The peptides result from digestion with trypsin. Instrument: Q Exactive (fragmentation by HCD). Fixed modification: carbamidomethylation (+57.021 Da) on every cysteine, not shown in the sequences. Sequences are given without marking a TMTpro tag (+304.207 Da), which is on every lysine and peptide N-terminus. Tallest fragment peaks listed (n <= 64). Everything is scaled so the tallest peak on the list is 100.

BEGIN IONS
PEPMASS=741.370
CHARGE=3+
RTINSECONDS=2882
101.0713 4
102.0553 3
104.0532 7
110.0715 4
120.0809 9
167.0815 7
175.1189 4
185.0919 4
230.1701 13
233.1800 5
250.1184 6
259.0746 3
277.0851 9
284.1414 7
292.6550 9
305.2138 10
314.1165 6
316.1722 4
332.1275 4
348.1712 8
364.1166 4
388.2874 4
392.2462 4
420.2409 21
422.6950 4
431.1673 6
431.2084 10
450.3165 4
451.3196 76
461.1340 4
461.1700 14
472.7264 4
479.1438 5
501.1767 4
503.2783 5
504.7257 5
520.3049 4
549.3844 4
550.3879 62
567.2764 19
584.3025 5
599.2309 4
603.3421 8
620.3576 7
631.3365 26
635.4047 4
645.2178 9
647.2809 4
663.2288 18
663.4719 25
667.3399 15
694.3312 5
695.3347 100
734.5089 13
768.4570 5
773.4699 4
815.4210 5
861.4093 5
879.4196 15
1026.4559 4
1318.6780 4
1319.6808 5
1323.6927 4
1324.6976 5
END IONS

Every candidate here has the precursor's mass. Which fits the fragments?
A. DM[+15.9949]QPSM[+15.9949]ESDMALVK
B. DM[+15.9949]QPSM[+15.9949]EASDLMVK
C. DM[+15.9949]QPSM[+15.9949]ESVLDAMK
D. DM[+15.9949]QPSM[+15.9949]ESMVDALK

Choice A (DM[+15.9949]QPSM[+15.9949]ESDMALVK). A count of matched b and y ions gives 9 for A, 7 for B, 6 for C and 6 for D.

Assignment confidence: 95%
Fragment matches: Q immonium 101.0713 | E immonium 102.0553 | M immonium 104.0532 | int. PS-H2O 167.0815 | int. PS 185.0919 | int. M[+15.9949]E-H2O 259.0746 | int. M[+15.9949]E 277.0851 | intact tag 305.2138 | int. PSM[+15.9949]-H2O 314.1165 | int. PSM[+15.9949] 332.1275 | int. SM[+15.9949]E 364.1166 | a1 392.2462 | b1 420.2409 | y1 451.3196 | int. PSM[+15.9949]E 461.1700 | int. M[+15.9949]ESD 479.1438 | b2-CH4SO 503.2783 | y2 550.3879 | b2 567.2764 | b3-CH4SO 631.3365 | int. PSM[+15.9949]ESD 663.2288 | y3 663.4719 | a3 667.3399 | b3 695.3347 | y4 734.5089 | b5-CH4SO 815.4210 | b5-H2O 861.4093 | b5 879.4196 | b6 1026.4559